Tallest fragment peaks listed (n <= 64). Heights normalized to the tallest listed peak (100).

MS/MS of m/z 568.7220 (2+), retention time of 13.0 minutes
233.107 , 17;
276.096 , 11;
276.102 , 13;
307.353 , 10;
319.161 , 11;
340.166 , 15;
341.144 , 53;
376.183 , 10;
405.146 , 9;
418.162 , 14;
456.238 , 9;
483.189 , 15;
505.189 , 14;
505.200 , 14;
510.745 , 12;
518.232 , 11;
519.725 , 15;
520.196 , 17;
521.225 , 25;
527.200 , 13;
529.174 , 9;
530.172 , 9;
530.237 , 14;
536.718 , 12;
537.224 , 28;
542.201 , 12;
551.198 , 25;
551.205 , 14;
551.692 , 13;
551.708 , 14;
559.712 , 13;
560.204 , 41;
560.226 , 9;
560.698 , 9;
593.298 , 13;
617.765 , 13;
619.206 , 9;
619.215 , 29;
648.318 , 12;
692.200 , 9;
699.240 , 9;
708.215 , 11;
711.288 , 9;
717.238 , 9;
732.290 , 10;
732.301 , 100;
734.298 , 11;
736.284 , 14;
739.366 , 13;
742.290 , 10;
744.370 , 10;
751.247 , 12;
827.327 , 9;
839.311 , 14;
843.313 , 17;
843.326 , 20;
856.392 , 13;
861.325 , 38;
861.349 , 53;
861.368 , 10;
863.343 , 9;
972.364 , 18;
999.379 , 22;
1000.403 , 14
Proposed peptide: M[+15.9949]QELY[+79.9663]GDGK
ID confidence: 0.99
Chemical formula: C44H70N11O20PS | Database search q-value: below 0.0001 | From protein: 17S U2 SnRNP complex component HTATSF1 (HTATSF1, O43719) | Position in protein: 18-26 | Residues the ladder does not order: M1-Q2, D7-K9
Interpreted peaks: 276.102 (b2); 319.161 (y3); 376.183 (y4); 405.146 (b3); 518.232 (b4); 529.174 (internal LY[+79.9663]GD); 559.712 (prec-H2O^2); 560.204 (prec-NH3^2); 619.215 (y5); 732.301 (y6); 843.326 (y7-H2O); 861.349 (y7); 972.364 (y8-NH3)

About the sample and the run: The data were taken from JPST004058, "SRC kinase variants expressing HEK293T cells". Sample: Homo sapiens. Protease: trypsin.